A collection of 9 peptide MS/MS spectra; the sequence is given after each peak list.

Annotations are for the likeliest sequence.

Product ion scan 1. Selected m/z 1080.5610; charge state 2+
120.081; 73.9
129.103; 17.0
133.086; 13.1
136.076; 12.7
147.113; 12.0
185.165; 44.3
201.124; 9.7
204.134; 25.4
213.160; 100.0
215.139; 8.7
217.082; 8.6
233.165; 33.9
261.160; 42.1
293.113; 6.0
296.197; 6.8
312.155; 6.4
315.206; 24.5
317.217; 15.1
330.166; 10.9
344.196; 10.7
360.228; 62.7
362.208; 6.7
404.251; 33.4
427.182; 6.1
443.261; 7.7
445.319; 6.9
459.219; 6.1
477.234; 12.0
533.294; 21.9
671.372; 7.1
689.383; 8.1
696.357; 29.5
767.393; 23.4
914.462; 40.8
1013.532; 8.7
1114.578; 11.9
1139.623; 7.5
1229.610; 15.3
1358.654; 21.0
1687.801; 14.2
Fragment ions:
120.081 imm. F
129.103 y1-H2O
136.076 imm. Y
147.113 y1
185.165 a2
201.124 int TV
204.134 y2
213.160 b2
215.139 int LT
217.082 int TD
233.165 int LF-CO
261.160 int LF
293.113 int YE
312.155 int LTD-H2O
317.217 y3
330.166 int LTD
344.196 int FLT-H2O
360.228 b3
362.208 int FLT
404.251 y4
477.234 int FLTD
533.294 y5
671.372 b6-H2O
689.383 b6
696.357 y6
767.393 y7
914.462 y8
1013.532 y9
1114.578 y10
1229.610 y11
1358.654 y12
1687.801 y15
Leading candidate: VLFLTDLEDTVFAYESLGK
Confidence in the match: confident
Mods: none | Elemental formula: C101H154N20O32 | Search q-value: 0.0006 | Observed mass: 2159.107 Da

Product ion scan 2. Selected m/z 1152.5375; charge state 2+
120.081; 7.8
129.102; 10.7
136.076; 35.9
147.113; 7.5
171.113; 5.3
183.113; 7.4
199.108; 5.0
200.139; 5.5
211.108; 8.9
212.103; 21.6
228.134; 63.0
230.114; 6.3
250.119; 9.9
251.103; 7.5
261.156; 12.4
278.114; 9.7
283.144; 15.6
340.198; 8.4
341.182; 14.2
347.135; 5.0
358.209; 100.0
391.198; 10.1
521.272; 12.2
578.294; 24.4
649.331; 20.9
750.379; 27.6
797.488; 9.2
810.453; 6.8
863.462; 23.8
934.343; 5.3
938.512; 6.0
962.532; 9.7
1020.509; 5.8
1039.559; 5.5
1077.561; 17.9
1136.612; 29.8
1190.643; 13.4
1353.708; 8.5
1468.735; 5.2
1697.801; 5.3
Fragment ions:
129.102 y1-H2O
136.076 imm. Y
147.113 y1
200.139 a2
211.108 b2-NH3
212.103 int PN
228.134 b2
230.114 int TAG
250.119 int NY-CO
251.103 int YS
261.156 y2
278.114 int NY
340.198 y3-H2O
341.182 y3-NH3
358.209 y3
391.198 b3
521.272 y4
578.294 y5
649.331 y6
750.379 y7
863.462 y8
934.343 b8-NH3
962.532 y9
1077.561 y10
1190.643 y11
1353.708 y12
1468.735 y13
1697.801 y15
Leading candidate: INYSENDDYLDVLTAGYPNK
Confidence in the match: confident
Mods: none | Elemental formula: C102H150N24O37 | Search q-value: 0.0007 | Observed mass: 2303.060 Da

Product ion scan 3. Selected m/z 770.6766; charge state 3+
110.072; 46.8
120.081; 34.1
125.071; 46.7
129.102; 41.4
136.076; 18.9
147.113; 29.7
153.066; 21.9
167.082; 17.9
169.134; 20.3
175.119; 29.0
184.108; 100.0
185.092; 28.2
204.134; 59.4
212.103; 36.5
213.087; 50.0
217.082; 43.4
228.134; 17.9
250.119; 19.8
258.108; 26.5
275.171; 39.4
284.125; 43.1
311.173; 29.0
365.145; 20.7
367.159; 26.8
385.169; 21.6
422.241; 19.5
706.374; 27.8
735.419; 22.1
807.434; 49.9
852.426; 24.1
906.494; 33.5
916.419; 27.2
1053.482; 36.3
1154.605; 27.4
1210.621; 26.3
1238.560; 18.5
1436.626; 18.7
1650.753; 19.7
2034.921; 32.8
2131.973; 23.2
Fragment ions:
110.072 imm. H
120.081 imm. F
129.102 y1-H2O
147.113 y1
184.108 a2
204.134 y2
212.103 b2
275.171 y3
284.125 int PDA
385.169 int PDAT
422.241 y4
852.426 y8-CH4SO
916.419 y8
1053.482 y9
1238.560 y11
1436.626 y13-CH4SO
1650.753 y15-CH4SO
2034.921 y19-CH4SO
2131.973 y20-CH4SO
Leading candidate: NPPDATLTM(+15.99)DGQHFAEM(+15.99)FAGK
Confidence in the match: probable
Mods: oxidation on M9 and oxidation on M17 | Elemental formula: C99H148N26O34S2 | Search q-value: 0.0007 | Observed mass: 2309.008 Da

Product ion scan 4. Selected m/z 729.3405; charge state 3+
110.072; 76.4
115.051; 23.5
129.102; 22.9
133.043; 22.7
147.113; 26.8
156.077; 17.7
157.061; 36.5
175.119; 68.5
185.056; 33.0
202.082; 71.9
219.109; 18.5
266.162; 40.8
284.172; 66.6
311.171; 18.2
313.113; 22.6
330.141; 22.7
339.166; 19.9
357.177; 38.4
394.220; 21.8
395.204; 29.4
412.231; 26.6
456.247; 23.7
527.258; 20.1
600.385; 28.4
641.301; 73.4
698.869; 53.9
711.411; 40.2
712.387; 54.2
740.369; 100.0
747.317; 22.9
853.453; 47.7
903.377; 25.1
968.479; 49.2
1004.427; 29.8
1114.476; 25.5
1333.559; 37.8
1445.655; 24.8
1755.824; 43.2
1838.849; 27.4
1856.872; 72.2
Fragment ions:
110.072 imm. H
129.102 y1-H2O
133.043 imm. C(cam)
147.113 y1
185.056 b2-NH3
202.082 b2
266.162 y2-H2O
284.172 y2
313.113 b3-NH3
330.141 b3
394.220 y3-H2O
395.204 y3-NH3
412.231 y3
527.258 y4
641.301 y5
740.369 y6
747.317 b6
853.453 y7
968.479 y8
1333.559 b11
1755.824 y14
1838.849 y15-H2O
1856.872 y15
Leading candidate: SNQTC(+57.02)RPTC(+57.02)LDIVNDQHK
Confidence in the match: confident
Mods: carbamidomethylation on C5 and carbamidomethylation on C9 | Elemental formula: C87H144N30O32S2 | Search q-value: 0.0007 | Observed mass: 2185.000 Da

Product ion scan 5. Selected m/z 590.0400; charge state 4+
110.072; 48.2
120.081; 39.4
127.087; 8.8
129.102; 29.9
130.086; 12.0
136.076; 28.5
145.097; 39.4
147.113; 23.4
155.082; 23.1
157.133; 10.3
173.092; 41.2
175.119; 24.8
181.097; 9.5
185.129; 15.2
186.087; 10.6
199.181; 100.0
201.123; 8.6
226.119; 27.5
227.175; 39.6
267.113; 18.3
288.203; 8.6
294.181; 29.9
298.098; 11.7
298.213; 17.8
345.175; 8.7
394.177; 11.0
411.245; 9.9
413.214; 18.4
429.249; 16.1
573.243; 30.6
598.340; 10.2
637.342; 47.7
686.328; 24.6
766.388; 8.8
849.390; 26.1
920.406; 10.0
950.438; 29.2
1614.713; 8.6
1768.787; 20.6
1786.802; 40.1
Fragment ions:
110.072 imm. H
127.087 int PG-CO
129.102 y1-H2O
130.086 y1-NH3
136.076 imm. Y
145.097 int AT-CO
147.113 y1
155.082 int PG
157.133 int LA-CO
173.092 int AT
185.129 int LA
199.181 a2
227.175 b2
298.098 int C(+57.02)H
298.213 b3
345.175 int ATAT
413.214 y3
573.243 y4
686.328 y5
849.390 y6
950.438 y7
1614.713 y13-H2O
1768.787 y15-H2O
1786.802 y15
Leading candidate: LLATATPGHTNGC(+57.02)LTYIC(+57.02)HEK
Confidence in the match: probable
Mods: carbamidomethylation on C13 and carbamidomethylation on C18 | Elemental formula: C101H161N29O32S2 | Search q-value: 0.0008 | Observed mass: 2356.131 Da

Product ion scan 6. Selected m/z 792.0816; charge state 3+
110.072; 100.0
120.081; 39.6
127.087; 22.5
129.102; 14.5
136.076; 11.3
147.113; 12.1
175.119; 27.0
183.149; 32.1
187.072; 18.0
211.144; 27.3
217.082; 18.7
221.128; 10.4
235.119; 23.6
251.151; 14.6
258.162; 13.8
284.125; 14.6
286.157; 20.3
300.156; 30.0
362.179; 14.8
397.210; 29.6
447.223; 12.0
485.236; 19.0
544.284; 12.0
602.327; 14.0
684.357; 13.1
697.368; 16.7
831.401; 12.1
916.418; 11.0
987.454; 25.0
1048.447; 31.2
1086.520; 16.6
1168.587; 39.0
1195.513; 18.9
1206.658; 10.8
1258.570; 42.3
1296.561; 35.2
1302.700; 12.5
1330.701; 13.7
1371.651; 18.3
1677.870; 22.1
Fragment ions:
110.072 imm. H
120.081 imm. F
187.072 b2
284.125 int PGE
300.156 b3
397.210 int PGEL
447.223 b4
485.236 y4
684.357 int PHQHAI
697.368 b6
1168.587 y10
1206.658 b11
1677.870 y15
Leading candidate: EGLFIHPGELLPHQHAIHSEL
Confidence in the match: probable
Mods: none | Elemental formula: C109H164N30O30 | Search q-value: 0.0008 | Observed mass: 2373.223 Da

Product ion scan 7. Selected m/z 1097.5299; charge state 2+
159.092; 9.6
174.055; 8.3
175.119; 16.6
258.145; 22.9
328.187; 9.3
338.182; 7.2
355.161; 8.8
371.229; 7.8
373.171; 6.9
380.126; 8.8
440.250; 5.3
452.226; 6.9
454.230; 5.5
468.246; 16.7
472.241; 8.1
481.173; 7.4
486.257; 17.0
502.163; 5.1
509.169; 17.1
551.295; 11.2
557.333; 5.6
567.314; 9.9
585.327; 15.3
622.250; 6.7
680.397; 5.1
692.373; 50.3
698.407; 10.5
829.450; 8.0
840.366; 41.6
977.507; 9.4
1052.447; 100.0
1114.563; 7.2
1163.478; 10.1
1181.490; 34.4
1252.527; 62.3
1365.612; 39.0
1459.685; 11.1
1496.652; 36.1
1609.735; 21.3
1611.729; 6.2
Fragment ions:
175.119 y1
258.145 b3
328.187 int LDV
338.182 y2
371.229 b4
452.226 y3
468.246 b5-H2O
486.257 b5
502.163 int EPDC(+57.02)
551.295 y4
557.333 a6
567.314 b6-H2O
585.327 b6
680.397 b7-H2O
698.407 b7
829.450 b8
840.366 y6
1052.447 y8
1163.478 y9-H2O
1181.490 y9
1252.527 y10
1365.612 y11
1496.652 y12
1609.735 y13
Leading candidate: SGLLDVLMLAEPDC(+57.02)EVNYR
Confidence in the match: confident
Mods: carbamidomethylation on C14 | Elemental formula: C94H152N24O32S2 | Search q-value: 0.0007 | Observed mass: 2193.045 Da

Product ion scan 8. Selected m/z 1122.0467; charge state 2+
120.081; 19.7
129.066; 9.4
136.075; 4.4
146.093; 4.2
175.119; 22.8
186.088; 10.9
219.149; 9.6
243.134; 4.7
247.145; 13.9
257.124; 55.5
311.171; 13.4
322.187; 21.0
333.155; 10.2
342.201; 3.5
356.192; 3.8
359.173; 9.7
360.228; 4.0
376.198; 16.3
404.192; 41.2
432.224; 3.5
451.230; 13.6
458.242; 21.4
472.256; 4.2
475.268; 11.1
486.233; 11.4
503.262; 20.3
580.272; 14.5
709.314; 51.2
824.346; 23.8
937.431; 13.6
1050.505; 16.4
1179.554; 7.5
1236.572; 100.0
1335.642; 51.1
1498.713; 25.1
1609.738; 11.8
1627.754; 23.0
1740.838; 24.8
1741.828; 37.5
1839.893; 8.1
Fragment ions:
120.081 imm. F
129.066 b2
136.075 imm. Y
175.119 y1
186.088 int GQ
219.149 int FV-CO
243.134 int IE
247.145 int FV
257.124 b3
322.187 y2
333.155 int GQF
342.201 int VIE
360.228 int FVI
376.198 a4
404.192 b4
432.224 int GQFV
451.230 y3
475.268 a5
486.233 b5-NH3
503.262 b5
580.272 y4
709.314 y5
824.346 y6
937.431 y7
1050.505 y8
1179.554 y9
1236.572 y10
1335.642 y11
1498.713 y12
1609.738 y13-H2O
1627.754 y13
1740.838 y14
1741.828 y14 iso1
1839.893 y15
Leading candidate: AGQFVIEYVGELIDEEEFR
Confidence in the match: confident
Mods: none | Elemental formula: C102H151N23O34 | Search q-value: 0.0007 | Observed mass: 2242.079 Da

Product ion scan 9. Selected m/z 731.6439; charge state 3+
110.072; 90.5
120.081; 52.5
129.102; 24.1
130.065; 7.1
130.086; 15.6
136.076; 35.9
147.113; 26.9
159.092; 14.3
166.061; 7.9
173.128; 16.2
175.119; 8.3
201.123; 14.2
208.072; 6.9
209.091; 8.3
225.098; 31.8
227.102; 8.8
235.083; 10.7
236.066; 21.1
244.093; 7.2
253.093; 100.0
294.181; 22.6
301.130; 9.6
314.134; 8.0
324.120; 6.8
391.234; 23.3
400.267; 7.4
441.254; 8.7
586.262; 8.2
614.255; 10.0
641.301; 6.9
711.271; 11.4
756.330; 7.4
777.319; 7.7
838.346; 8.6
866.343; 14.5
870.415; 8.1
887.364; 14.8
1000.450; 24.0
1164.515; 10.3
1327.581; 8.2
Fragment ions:
110.072 imm. H
120.081 imm. F
129.102 y1-H2O
130.086 y1-NH3
136.076 imm. Y
147.113 y1
159.092 imm. W
209.091 int PE-H2O
225.098 a2
227.102 int PE
235.083 b2-H2O
244.093 int NE
253.093 b2
294.181 y2
301.130 int YH
314.134 int PES
441.254 y3
614.255 int PESYH
711.271 b6-H2O
777.319 int PESYHY
838.346 a7
866.343 b7
870.415 y6
1164.515 y8
1327.581 y9
Leading candidate: DHPESYHYYMWNEFFK
Confidence in the match: probable
Mods: none | Elemental formula: C105H129N23O28S | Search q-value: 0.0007 | Observed mass: 2191.910 Da

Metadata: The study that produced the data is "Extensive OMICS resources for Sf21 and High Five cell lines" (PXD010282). Species in the dataset: Spodoptera frugiperda and Trichoplusia ni. The protein sample was treated with trypsin for digestion. Charge deconvolution was applied to those fragments whose charge was readable.